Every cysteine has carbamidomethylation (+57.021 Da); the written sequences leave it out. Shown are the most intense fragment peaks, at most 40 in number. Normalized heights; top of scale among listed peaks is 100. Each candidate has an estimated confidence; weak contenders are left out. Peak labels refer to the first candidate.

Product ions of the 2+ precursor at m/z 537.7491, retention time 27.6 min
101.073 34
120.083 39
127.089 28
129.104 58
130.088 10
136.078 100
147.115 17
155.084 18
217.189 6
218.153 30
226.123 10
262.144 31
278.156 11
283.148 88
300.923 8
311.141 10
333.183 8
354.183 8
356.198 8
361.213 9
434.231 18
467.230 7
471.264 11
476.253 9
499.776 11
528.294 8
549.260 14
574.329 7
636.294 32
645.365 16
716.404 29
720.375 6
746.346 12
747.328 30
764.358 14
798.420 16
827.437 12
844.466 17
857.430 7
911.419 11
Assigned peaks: y1 147.115; y2 218.153; y3 333.183; y4 434.231; y5 549.260; y6 636.294; y7 764.358; y8 911.419; b2 311.141; y1-18 129.104; y1-17 130.088; y7-18 746.346; y7-17 747.328; a2 283.148; immonium Q 101.073; immonium F 120.083; immonium Y 136.078
Proposed peptides:
- YFQSN[+0.9840]TDAK (99%)
Modifications: deamidation on N5
Monoisotopic mass: 1073.4666 Da
Share of listed intensity explained: 64%
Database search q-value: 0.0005
Protein match: Inosine-5'-monophosphate dehydrogenase (guaB, A0A1D2KFH5)
Protein positions: 405-413
Taxon: Brochothrix thermosphacta
Stretches of unproven order: none

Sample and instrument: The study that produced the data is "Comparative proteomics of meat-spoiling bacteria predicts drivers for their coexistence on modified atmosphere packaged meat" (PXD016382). Sample conditions: material: bacterial cells; medium: meat simulation medium; time: exponential growth phase. Protease: trypsin. Spectra from Q Exactive HF-X, fragmentation method HCD.